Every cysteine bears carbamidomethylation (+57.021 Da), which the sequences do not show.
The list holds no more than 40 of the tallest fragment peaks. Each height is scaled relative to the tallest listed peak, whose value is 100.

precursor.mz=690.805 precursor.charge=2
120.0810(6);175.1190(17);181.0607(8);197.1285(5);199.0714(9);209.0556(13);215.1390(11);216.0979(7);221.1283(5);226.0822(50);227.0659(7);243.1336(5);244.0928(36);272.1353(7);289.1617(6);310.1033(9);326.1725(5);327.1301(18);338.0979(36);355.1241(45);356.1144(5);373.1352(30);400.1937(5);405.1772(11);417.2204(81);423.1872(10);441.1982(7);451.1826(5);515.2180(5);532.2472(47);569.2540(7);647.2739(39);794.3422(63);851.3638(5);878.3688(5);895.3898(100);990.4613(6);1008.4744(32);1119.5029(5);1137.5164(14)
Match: ENELTFDDGANR (confident, 99%)
Modifications: none
Share of listed intensity explained: 81%
Bond coverage: 9 of 11
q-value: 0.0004
Order not shown by the fragments: E1-N2, G9-A10
Explained peaks:
120.0810(6) (immonium F);175.1190(17) (y1);181.0607(8) (?);197.1285(5) (LT-H2O internal);199.0714(9) (?);209.0556(13) (?);215.1390(11) (LT internal);216.0979(7) (a2);221.1283(5) (?);226.0822(50) (b2-H2O);227.0659(7) (b2-NH3);243.1336(5) (EL internal);244.0928(36) (b2);272.1353(7) (y2-NH3);289.1617(6) (y2);310.1033(9) (?);326.1725(5) (?);327.1301(18) (?);338.0979(36) (?);355.1241(45) (b3-H2O);356.1144(5) (?);373.1352(30) (b3);400.1937(5) (y4-NH3);405.1772(11) (?);417.2204(81) (y4);423.1872(10) (?);441.1982(7) (?);451.1826(5) (?);515.2180(5) (y5-NH3);532.2472(47) (y5);569.2540(7) (?);647.2739(39) (y6);794.3422(63) (y7);851.3638(5) (?);878.3688(5) (y8-NH3);895.3898(100) (y8);990.4613(6) (y9-H2O);1008.4744(32) (y9);1119.5029(5) (y10-H2O);1137.5164(14) (y10)

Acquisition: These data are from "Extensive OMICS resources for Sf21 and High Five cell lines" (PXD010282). Species listed for the study: Spodoptera frugiperda and Trichoplusia ni. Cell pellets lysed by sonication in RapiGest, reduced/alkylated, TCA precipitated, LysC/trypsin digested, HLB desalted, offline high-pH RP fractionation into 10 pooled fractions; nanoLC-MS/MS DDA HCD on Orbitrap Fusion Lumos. Experimental condition: strain: Sf21; material: cells; extract: tryptic peptides, high pH reversed-phase prefractionated; method: MaxQuant Andromeda peak list, HCD FTMS. enzyme=trypsin. Peaks come from MaxQuant's processed lists, in which most multiply charged fragments are given as 1+.